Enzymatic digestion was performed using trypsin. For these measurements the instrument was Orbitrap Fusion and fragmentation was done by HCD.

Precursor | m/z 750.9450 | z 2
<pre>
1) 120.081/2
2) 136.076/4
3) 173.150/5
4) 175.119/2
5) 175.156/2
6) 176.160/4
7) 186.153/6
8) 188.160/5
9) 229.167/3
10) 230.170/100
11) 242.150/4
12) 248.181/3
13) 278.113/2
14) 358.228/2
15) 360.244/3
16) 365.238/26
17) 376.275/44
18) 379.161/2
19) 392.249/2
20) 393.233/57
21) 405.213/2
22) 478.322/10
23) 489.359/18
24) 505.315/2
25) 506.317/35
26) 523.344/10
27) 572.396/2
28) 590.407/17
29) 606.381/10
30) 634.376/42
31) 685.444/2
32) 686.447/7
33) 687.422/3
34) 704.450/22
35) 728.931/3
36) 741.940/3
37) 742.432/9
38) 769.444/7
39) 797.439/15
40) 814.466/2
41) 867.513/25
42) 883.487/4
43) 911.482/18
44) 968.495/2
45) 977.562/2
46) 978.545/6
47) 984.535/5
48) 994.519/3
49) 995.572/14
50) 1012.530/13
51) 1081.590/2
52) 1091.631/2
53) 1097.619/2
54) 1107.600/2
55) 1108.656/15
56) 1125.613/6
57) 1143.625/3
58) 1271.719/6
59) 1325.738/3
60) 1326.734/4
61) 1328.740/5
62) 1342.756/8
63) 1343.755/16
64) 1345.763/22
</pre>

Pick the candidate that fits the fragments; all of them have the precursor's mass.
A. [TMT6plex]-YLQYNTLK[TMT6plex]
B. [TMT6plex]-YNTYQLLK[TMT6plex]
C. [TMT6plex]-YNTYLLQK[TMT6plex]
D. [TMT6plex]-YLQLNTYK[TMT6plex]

[TMT6plex]-YLQYNTLK[TMT6plex] (A). b and y ion matches: 14 for A, 6 for B, 4 for C and 8 for D.

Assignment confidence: 99%
Ions assigned:
m/z 136.076: Imm-Y
m/z 230.170: tag ion
m/z 242.150: internal LQ
m/z 278.113: internal YN
m/z 365.238: a1
m/z 376.275: y1
m/z 379.161: internal YNT
m/z 393.233: b1
m/z 405.213: internal LQY
m/z 478.322: a2
m/z 489.359: y2
m/z 506.317: b2
m/z 572.396: y3-H2O
m/z 590.407: y3
m/z 606.381: a3
m/z 634.376: b3
m/z 687.422: y4-NH3
m/z 704.450: y4
m/z 741.940: p-H2O 2+
m/z 742.432: p-NH3 2+
m/z 769.444: a4
m/z 797.439: b4
m/z 867.513: y5
m/z 883.487: a5
m/z 911.482: b5
m/z 977.562: y6-H2O
m/z 978.545: y6-NH3
m/z 984.535: a6
m/z 994.519: b6-H2O
m/z 995.572: y6
m/z 1012.530: b6
m/z 1091.631: y7-NH3
m/z 1097.619: a7
m/z 1107.600: b7-H2O
m/z 1108.656: y7
m/z 1125.613: b7